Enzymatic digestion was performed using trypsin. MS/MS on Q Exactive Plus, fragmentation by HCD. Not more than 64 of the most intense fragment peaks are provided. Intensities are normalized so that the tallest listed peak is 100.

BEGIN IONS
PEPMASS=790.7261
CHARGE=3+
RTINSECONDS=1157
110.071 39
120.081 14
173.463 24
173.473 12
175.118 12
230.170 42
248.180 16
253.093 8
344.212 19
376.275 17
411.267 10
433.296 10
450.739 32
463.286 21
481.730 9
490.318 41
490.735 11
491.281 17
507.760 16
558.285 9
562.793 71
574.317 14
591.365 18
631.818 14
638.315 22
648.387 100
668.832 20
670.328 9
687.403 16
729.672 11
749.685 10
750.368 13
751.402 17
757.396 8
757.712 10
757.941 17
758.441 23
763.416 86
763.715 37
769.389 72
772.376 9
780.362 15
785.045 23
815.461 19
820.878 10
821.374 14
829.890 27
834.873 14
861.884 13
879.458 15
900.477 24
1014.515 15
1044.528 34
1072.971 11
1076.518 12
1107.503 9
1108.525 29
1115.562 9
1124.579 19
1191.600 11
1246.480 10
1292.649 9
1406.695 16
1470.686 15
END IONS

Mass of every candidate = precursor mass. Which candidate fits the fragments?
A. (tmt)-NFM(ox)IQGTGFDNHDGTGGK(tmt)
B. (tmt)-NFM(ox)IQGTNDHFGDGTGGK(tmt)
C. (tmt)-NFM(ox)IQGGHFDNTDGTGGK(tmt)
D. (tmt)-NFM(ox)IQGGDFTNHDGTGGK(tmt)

Candidate D, (tmt)-NFM(ox)IQGGDFTNHDGTGGK(tmt). Matched b and y ions by option: 17 for A, 12 for B, 12 for C and 21 for D.

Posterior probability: 90%
Interpreted peaks:
  110.071 imm. H
  120.081 imm. F
  230.170 whole tag
  253.093 internal HD
  344.212 b1
  376.275 y1
  433.296 y2
  450.739 y7^2
  463.286 a2
  490.318 y3
  491.281 b2
  507.760 y8^2
  558.285 y9^2
  574.317 b3-64
  591.365 y4
  631.818 y10^2
  638.315 b3
  648.387 y5
  687.403 b4-64
  751.402 b4
  763.416 y6
  769.389 precursor-64^3
  785.045 precursor-17^3
  815.461 b5-64
  861.884 b13^2
  879.458 b5
  900.477 y7
  1014.515 y8
  1044.528 b8-64
  1108.525 b8
  1115.562 y9
  1191.600 b9-64
  1292.649 b10-64
  1406.695 b11-64
  1470.686 b11